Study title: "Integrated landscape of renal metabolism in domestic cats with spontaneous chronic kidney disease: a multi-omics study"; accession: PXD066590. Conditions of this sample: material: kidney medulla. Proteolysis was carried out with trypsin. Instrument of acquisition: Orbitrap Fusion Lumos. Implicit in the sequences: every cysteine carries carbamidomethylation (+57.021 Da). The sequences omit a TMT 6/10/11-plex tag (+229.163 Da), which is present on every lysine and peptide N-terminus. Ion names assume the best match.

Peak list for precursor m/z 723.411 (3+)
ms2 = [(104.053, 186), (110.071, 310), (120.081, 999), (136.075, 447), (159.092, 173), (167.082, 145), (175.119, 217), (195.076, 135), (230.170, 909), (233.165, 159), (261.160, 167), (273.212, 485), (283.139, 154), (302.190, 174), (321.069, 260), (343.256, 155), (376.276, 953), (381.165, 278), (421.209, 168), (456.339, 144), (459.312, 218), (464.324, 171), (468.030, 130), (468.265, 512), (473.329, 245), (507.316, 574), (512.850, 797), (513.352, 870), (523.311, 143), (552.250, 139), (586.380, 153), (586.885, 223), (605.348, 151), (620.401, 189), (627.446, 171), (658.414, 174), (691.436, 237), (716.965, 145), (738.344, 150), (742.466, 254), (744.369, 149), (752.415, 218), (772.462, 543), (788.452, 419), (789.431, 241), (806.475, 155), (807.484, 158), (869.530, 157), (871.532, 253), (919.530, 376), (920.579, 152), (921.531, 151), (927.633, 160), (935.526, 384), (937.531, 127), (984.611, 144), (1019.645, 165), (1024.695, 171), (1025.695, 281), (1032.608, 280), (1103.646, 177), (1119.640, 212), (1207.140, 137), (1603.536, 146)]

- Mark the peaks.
    376.276 y1
  507.316 y2
  620.401 y3
  691.436 y4
  921.531 y6
  343.256 b1
  456.339 b2
  788.452 b5
  935.526 b6
  1119.640 b8
  302.190 y3-NH3 2+
  984.611 b7-CH4SO
  104.053 imm. M
  120.081 imm. F
  230.170 intact tag

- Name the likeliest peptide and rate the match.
  ILM[+15.9949]ANFLAQTEALMK
Conf.: 0.99

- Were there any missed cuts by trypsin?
  Missed cleavages: none.

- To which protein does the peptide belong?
  Glucose-6-phosphate isomerase (GPI, A0ABI7XMM7), residues 504 to 518.